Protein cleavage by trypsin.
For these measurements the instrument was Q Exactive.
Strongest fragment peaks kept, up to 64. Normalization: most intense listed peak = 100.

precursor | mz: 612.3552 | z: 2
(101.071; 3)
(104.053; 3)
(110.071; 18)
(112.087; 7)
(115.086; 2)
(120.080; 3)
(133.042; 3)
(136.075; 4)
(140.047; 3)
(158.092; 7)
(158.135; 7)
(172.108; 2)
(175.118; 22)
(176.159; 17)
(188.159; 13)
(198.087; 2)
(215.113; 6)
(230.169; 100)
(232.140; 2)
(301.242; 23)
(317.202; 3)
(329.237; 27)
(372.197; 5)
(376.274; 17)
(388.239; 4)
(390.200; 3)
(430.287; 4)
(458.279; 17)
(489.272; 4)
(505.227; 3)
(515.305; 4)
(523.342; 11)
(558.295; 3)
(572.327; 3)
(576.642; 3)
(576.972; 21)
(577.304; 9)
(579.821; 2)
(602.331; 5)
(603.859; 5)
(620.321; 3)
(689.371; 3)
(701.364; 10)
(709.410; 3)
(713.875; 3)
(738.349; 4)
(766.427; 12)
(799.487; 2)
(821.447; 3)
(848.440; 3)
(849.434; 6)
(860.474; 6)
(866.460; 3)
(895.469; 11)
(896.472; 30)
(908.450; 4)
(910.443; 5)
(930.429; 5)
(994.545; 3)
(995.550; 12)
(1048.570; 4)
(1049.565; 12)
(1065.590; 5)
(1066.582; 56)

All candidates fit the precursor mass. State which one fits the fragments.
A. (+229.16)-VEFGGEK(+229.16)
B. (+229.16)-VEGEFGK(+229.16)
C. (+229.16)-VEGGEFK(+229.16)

The answer is (+229.16)-VEGGEFK(+229.16), option C. Matching the b and y ions to the spectrum gives 6 for A, 8 for B and 11 for C.

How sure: 0.99
Fragment matches: 120.080 [immonium F]; 230.169 [intact tag]; 301.242 [a1]; 329.237 [b1]; 376.274 [y1]; 430.287 [a2]; 458.279 [b2]; 515.305 [b3]; 523.342 [y2]; 572.327 [b4]; 701.364 [b5]; 709.410 [y4]; 766.427 [y5]; 848.440 [b6]; 895.469 [y6]